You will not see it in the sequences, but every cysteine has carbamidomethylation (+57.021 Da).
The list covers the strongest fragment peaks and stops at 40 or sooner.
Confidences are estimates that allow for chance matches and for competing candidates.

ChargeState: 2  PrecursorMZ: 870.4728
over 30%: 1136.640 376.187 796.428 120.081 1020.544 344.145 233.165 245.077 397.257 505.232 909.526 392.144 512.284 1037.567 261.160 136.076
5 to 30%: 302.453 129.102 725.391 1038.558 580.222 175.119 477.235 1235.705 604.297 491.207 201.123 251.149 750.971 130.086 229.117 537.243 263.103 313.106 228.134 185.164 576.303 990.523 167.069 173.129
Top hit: LFDEVVQLANVDHLK
Conf.: 99%
Alternative assignments: none
Share of listed intensity explained: 81%; Bond coverage: 10 of 14; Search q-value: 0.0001; Protein: Cullin-8 (RTT101, P47050); Position in protein: 396-410; Residues the ladder does not order: L1-F2, N10-V11, H13-K15
Annotated peaks: 1136.640 -> y10 | 376.187 -> b3 | 796.428 -> y7 | 120.081 -> F immonium | 1020.544 -> y9-NH3 | 344.145 -> int(DEV) | 233.165 -> a2 | 245.077 -> int(DE) | 397.257 -> y3 | 505.232 -> b4 | 909.526 -> y8 | 392.144 -> int(FDE) | 512.284 -> y4 | 1037.567 -> y9 | 261.160 -> b2 | 129.102 -> y1-H2O | 725.391 -> y6 | 477.235 -> a4 | 1235.705 -> y11 | 604.297 -> b5 | 201.123 -> int(EV-CO) | 251.149 -> int(HL) | 130.086 -> y1-NH3 | 229.117 -> int(EV) | 263.103 -> int(FD) | 228.134 -> int(VQ) | 576.303 -> a5

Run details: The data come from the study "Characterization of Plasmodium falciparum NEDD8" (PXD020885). The sample was taken from Saccharomyces cerevisiae. Sample details: strain: BY4741; material: anti-HA immunoprecipitate of cell lysate; genotype: rub1 deletion expressing HA-tagged yeast Rub1; treatment: anti-HA immunoprecipitation; medium: YPD; extract: in-gel tryptic digest. The digesting enzyme was trypsin. Acquisition details: instrument Q Exactive HF, fragmentation HCD.